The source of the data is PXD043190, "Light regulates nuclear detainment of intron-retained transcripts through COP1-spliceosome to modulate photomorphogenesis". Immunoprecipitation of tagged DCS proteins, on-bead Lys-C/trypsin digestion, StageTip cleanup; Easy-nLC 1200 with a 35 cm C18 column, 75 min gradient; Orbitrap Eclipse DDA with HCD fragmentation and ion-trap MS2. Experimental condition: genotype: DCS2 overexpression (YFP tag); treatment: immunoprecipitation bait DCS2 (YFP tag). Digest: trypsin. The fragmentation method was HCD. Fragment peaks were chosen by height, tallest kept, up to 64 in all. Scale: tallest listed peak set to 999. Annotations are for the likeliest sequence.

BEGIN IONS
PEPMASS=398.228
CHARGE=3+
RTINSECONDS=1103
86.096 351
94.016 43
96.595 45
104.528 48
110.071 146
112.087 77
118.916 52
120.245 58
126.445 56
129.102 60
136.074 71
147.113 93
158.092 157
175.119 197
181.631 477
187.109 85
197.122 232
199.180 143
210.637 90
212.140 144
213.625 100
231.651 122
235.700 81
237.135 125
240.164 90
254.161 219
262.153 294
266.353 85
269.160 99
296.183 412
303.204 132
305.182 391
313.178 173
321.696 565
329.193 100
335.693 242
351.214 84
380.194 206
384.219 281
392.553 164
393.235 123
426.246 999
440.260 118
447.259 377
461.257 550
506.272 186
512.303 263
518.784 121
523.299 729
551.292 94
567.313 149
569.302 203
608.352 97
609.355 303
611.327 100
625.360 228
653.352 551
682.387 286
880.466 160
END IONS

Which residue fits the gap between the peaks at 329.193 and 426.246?
Gap: 97.053 | Match: proline (P) | Residue mass: 97.053

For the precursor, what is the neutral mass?
By the relation M = (m/z − 1.00728) × 3, M is 1191.662 Da.

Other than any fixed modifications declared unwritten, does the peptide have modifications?
No modification to report.

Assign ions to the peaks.
112.09  R-NH3 immonium
136.07  Y immonium
158.09  y1-NH3
175.12  y1
197.12  b3-NH3 2+
213.63  y4 2+
254.16  b4 2+
262.15  y5 2+
296.18  b2-NH3
329.19  y3
335.69  b5 2+
351.21  int RPP
384.22  b6 2+
392.55  p-NH3 3+
393.24  b3-NH3
426.25  y4
461.26  b8 2+
506.27  y5-NH3
518.78  y9 2+
523.30  y5
653.35  b5-NH3
880.47  y8

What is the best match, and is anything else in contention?
RRPPYPPGPR
Certainty: 99%
Runners-up: -

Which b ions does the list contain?
b4, b5, b6 and b8.

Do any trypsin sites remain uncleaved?
Missed cleavages: 1; C-terminal to R1.